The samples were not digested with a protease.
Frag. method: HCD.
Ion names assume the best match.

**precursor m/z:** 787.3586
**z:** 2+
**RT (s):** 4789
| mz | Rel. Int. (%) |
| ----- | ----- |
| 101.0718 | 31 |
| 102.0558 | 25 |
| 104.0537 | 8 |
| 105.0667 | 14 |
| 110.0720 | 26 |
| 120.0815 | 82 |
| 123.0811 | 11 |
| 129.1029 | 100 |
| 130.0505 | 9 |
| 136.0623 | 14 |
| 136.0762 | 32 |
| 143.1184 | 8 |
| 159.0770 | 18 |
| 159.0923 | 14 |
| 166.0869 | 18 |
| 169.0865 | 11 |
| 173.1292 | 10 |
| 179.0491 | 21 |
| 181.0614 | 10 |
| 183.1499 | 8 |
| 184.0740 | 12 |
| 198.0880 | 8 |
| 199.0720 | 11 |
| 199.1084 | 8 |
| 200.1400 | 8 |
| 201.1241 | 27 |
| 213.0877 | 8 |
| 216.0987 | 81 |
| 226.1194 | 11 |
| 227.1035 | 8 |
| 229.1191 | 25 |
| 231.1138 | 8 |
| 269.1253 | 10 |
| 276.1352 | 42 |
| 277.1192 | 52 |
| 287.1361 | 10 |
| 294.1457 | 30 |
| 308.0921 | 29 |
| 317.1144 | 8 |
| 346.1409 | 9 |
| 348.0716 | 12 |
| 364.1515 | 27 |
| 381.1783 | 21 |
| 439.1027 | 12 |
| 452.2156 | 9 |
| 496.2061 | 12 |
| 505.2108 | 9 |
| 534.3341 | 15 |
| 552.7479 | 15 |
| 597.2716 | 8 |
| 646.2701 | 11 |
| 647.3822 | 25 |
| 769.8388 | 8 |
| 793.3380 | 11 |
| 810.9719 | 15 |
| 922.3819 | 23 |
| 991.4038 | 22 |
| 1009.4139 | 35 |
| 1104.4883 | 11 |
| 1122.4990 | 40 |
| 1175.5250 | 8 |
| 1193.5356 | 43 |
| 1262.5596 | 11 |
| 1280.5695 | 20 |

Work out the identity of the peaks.
120.0815 F immonium, 216.0987 int(SQ), 277.1192 y2-NH3+, 1193.5356 b11+, 276.1352 y2-H2O+, 1122.4990 b10+, 1009.4139 b9+, 101.0718 Q immonium, 294.1457 y2+, 364.1515 y3-NH3+, 201.1241 int(SL), 102.0558 E immonium, 922.3819 b8+, 991.4038 b9-H2O+, 381.1783 y3+, 1280.5695 b12+, 159.0770 int(AS), 166.0869 y1+, 552.7479 b10-H2O++, 496.2061 b9-H2O++, 646.2701 b6+, 1104.4883 b10-H2O+, 1262.5596 b12-H2O+, 793.3380 b7+, 173.1292 int(SL-CO), 287.1361 int(ASQ), 269.1253 int(ASQ-H2O), 452.2156 y4+, 505.2108 b9++, 597.2716 b11++, 1175.5250 b11-H2O+, 198.0880 int(SQ-H2O), 199.1084 b2-NH3+

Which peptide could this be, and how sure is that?
KSGEEDFESLASQF
Confidence in the match: 99%

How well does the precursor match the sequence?
Calculated m/z: 787.3545; error: +5.2 ppm.

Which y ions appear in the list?
y1, y2, y3 and y4.

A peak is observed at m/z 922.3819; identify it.
You are looking at b8+ at m/z 922.3819, which corresponds to the first 8 residues (KSGEEDFE), charge 1+.